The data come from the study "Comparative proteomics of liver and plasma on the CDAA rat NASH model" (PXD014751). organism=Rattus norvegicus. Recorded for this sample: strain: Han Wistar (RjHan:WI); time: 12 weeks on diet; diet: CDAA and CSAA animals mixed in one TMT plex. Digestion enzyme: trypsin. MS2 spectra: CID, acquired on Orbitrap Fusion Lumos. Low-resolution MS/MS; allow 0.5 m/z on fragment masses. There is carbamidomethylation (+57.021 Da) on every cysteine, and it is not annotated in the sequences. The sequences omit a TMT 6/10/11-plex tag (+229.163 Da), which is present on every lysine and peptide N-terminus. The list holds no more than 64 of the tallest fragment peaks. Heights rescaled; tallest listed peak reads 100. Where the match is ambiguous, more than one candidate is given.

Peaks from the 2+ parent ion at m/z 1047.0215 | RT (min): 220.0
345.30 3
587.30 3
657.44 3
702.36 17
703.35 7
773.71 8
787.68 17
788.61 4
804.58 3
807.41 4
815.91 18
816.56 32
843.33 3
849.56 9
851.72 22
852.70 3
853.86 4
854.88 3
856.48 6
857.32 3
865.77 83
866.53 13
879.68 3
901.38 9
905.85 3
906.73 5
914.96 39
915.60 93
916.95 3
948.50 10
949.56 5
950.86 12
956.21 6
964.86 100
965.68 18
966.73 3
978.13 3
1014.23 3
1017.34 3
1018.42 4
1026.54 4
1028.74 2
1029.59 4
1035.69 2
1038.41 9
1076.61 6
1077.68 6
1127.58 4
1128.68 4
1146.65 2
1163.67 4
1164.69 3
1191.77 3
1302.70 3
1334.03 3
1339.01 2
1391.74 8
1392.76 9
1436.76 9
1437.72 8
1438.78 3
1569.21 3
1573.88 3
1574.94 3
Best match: DIEDFVQSSGEHGVVVF (0.99)
PTMs: only the fixed ones; Molecular formula: C91[13C]4H142N21[15N]O31; Explained intensity: 53%; Backbone bonds with an ion: 13 of 16; Neutral mass: 2092.028 Da; Cleavage: one end was not made by the enzyme; Order not fixed by the main ion series: I2-E3, S9-E11
Annotated peaks: 345.30 = b1, 587.30 = b3, 657.44 = y6, 702.36 = b4, 703.35 = b4 isotope, 787.68 = b12^2+, 815.91 = b13^2+, 849.56 = b5, 865.77 = b14^2+, 914.96 = b15^2+, 948.50 = b6, 949.56 = b6 isotope, 964.86 = b16^2+, 1076.61 = b7, 1127.58 = y11-H2O, 1128.68 = y11-H2O isotope, 1146.65 = b8-NH3, 1163.67 = b8, 1164.69 = b8 isotope, 1391.74 = y13, 1436.76 = b11, 1437.72 = b11 isotope, 1573.88 = b12, 1574.94 = b12 isotope